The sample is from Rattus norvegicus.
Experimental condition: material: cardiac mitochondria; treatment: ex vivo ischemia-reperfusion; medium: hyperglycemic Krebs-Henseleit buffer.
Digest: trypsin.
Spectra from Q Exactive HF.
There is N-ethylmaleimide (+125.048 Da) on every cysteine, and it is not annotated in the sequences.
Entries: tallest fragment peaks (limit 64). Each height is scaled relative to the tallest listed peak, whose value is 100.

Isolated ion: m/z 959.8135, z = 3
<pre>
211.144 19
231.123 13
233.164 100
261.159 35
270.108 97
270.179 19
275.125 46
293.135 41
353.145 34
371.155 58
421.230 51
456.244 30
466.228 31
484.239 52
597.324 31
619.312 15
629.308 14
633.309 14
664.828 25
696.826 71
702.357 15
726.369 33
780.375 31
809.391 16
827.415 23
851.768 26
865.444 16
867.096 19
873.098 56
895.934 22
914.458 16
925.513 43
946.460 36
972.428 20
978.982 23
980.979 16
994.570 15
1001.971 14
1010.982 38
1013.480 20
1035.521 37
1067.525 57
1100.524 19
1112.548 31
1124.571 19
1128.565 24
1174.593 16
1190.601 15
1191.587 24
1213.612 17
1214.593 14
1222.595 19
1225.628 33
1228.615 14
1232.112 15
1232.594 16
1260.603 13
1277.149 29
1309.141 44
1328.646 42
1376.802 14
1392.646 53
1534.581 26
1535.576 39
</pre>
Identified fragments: y(2) at 293.135, y(3) at 421.230, y(5) at 633.309, y(6) at 780.375, y(11) at 1392.646, y(11)^2 at 696.826, y(15)^2 at 895.934, y(16)^2 at 946.460, y(17)^2 at 1010.982, y(18)^2 at 1067.525, y(20)^2 at 1174.593, y(21)^2 at 1232.112, y(22)^2 at 1260.603, y(23)^2 at 1309.141, y(23)^3 at 873.098, b(2) at 261.159, y(2)-H2O at 275.125, y(11)-CH4SO at 1328.646, y(11)-CH4SO^2 at 664.828, y(16)-CH4SO^2 at 914.458, y(17)-CH4SO^2 at 978.982, y(17)-H2O^2 at 1001.971, y(18)-CH4SO^2 at 1035.521, y(22)-CH4SO^2 at 1228.615, a(2) at 233.164, int(PGD) at 270.108, int(PGDT) at 371.155, int(PGDTI) at 484.239, int(PGDTIL) at 597.324
Best match: IFPGDTILETGEVIPPM[+15.9949]RDFPDKHH [99%]
PTMs: oxidation on M17
Theoretical neutral mass: 2876.4167 Da
Error: +0.7 ppm
Matched intensity: 60%
Bonds covered: 13 of 24
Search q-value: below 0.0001
Source protein: NADH dehydrogenase [ubiquinone] 1 beta subcomplex subunit 6 (Ndufb6, A6IIR1)
Position in protein: 104-128
Measured neutral mass: 2876.419 Da
Stretches of unproven order: I1-F2, T6-I7, G11-I14, P15-D19, P21-D22